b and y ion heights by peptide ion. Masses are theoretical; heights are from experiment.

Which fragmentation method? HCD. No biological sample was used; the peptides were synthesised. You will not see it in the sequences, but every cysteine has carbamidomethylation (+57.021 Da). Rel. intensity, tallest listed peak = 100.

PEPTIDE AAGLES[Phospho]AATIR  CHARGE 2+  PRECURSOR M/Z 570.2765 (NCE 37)
143.081 : 49 "b2"
175.119 : 73 "y1"
200.103 : 100 "b3"
288.203 : 58 "y2"
313.187 : 7 "b4"
389.251 : 58 "y3"
460.288 : 61 "y4"
531.325 : 52 "y5"
698.323 : 19 "y6"
940.450 : 6 "y8"
997.471 : 5 "y9"

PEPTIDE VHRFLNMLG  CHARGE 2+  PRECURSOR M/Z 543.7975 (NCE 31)
189.123 : 21 "y2"
237.135 : 10 "b2"
320.164 : 2 "y3"
327.198 : 3 "b5++"
384.219 : 85 "b6++"
393.236 : 8 "b3"
449.739 : 100 "b7++"
494.263 : 9 "y8++"
506.281 : 21 "b8++"
540.304 : 2 "b4"
653.388 : 8 "b5"
767.431 : 41 "b6"
850.460 : 12 "y7"
898.472 : 49 "b7"
987.519 : 2 "y8"

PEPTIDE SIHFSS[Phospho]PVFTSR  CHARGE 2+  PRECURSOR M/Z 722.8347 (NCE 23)
175.119 : 4 "y1"
201.123 : 2 "b2"
262.151 : 3 "y2"
338.182 : 28 "b3"
363.199 : 7 "y3"
485.251 : 16 "b4"
510.267 : 9 "y4"
572.283 : 5 "b5"
622.777 : 100 "y10++"
679.319 : 6 "y11++"
706.388 : 32 "y6"
739.281 : 4 "b6"
873.387 : 8 "y7"
935.402 : 7 "b8"
960.419 : 20 "y8"
1082.471 : 6 "b9"
1107.487 : 26 "y9"

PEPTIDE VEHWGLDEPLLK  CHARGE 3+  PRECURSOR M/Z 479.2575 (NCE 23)
147.113 : 25 "y1"
187.144 : 17 "y3++"
229.118 : 6 "b2"
235.670 : 39 "y4++"
260.197 : 13 "y2"
276.632 : 2 "b4++"
300.192 : 1 "y5++"
305.143 : 7 "b5++"
357.705 : 16 "y6++"
361.685 : 10 "b6++"
366.177 : 12 "b3"
373.281 : 7 "y3"
414.247 : 6 "y7++"
419.198 : 51 "b7++"
470.334 : 100 "y4"
483.719 : 31 "b8++"
532.246 : 9 "b9++"
535.798 : 25 "y9++"
552.257 : 5 "b4"
588.788 : 4 "b10++"
599.376 : 23 "y5"
604.327 : 13 "y10++"
609.278 : 35 "b5"
668.848 : 39 "y11++"
714.403 : 57 "y6"
722.362 : 17 "b6"
827.487 : 5 "y7"
837.389 : 14 "b7"
884.509 : 4 "y8"
966.432 : 8 "b8"
1070.588 : 2 "y9"
1176.568 : 1 "b10"

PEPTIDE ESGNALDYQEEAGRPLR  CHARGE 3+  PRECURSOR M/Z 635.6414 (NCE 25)
217.082 : 1 "b2"
335.211 : 2 "y6++"
399.733 : 2 "y7++"
459.183 : 3 "b5"
464.254 : 4 "y8++"
528.283 : 9 "y9++"
609.815 : 31 "y10++"
667.328 : 100 "y11++"
723.870 : 82 "y12++"
759.389 : 38 "y13++"
816.410 : 9 "y14++"
844.921 : 27 "y15++"
888.437 : 7 "y16++"

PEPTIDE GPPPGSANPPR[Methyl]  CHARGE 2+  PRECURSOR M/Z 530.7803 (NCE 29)
155.081 : 51 "b2"
189.135 : 2 "y1"
252.134 : 15 "b3"
286.187 : 1 "y2"
383.240 : 4 "y3"
405.217 : 5 "y8++"
406.208 : 1 "b5"
453.743 : 64 "y9++"
497.283 : 1 "y4"
502.270 : 8 "y10++"
712.374 : 5 "y7"
809.426 : 68 "y8"
906.479 : 100 "y9"

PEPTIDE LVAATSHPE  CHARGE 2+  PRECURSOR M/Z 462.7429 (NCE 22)
148.060 : 3 "y1"
213.160 : 52 "b2"
245.113 : 3 "y2"
284.197 : 9 "b3"
355.234 : 3 "b4"
356.667 : 2 "y7++"
406.201 : 3 "y8++"
469.204 : 4 "y4"
570.252 : 9 "y5"
641.289 : 14 "y6"
712.326 : 100 "y7"
811.394 : 5 "y8"

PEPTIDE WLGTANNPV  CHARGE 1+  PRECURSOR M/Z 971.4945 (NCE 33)
215.139 : 100 "y2"
300.171 : 15 "b2"
329.182 : 11 "y3"
357.192 : 10 "b3"
529.277 : 9 "b5"
643.320 : 7 "b6"
757.363 : 10 "b7"